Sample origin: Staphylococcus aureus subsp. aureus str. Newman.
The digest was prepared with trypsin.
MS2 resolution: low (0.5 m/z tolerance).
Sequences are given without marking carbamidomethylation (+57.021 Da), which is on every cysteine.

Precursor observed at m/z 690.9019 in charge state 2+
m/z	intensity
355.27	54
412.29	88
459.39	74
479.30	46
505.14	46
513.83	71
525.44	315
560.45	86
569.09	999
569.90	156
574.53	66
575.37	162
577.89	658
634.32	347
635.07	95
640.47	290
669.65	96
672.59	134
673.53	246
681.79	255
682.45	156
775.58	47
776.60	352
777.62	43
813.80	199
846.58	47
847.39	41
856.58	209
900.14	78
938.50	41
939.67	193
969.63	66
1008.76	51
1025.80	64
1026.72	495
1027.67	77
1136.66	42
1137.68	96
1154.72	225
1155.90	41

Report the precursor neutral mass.
With 1.00728 as the proton mass, (m/z − 1.00728) × 2 = 1379.789 Da.

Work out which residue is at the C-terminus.
Arginine [R].

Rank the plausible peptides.
IIQSYK(+8)DIINR(+10)
How sure: confident, 99%

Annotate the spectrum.
- 412.29: y3
- 525.44: y4
- 640.47: y5
- 776.60: y6
- 939.67: y7
- 1026.72: y8
- 513.83: y8++
- 1154.72: y9
- 577.89: y9++
- 634.32: y10++
- 355.27: b3
- 856.58: b7
- 969.63: b8
- 1008.76: y8-H2O
- 1136.66: y9-H2O
- 1137.68: y9-NH3
- 569.09: y9-H2O++
- 681.79: precursor-H2O++
- 777.62: y6 M+1
- 1027.67: y8 M+1
- 1155.90: y9 M+1

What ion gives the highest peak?
The peak at m/z 569.09 is y9-H2O++: the last 9 residues (QSYKDIINR), charge 2+ after loss of water.

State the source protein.
Capsular polysaccharide synthesis enzyme CapG (capG, A0A0H3K5M7), residues 359 to 369.

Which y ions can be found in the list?
y3, y4, y5, y6, y7, y8, y9 and y10.

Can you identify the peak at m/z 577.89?
m/z 577.89 is due to y9++, that is, the last 9 residues (QSYKDIINR), charge 2+.